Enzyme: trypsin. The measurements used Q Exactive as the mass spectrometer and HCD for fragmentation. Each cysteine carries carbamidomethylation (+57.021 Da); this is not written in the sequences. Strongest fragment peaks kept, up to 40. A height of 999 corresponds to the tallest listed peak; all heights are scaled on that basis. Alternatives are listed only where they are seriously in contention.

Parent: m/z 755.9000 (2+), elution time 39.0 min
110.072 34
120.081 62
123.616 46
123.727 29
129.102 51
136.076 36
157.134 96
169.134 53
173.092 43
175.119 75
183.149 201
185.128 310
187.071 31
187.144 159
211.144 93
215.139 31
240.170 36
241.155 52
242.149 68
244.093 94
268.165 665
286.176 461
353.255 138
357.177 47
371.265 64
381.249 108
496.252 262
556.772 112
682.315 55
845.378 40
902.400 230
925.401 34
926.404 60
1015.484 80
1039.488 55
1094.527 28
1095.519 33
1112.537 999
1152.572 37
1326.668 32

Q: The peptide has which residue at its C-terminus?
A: Arginine, symbol R.

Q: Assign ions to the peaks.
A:
175.119: y(1)+
496.252: y(4)+
682.315: y(6)+
845.378: y(7)+
902.400: y(8)+
1015.484: y(9)+
1112.537: y(10)+
556.772: y(10)++
1326.668: y(12)+
185.128: b(2)+
286.176: b(3)+
1094.527: y(10)-H2O+
1095.519: y(10)-NH3+
268.165: b(3)-H2O+
381.249: b(4)-H2O+
157.134: a(2)+
173.092: internal AT
183.149: internal IP-CO
187.071: internal AD
187.144: internal TI-CO
211.144: internal IP
215.139: internal TI
244.093: internal ADG
136.076: Y immonium

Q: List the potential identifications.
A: IATIPIGYADGYTR (prob. 99%)

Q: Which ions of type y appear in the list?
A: y1, y4, y6, y7, y8, y9, y10 and y12.

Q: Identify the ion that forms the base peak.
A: What appears at m/z 1112.537 is y(10)+, namely the last 10 residues (PIGYADGYTR), charge 1+.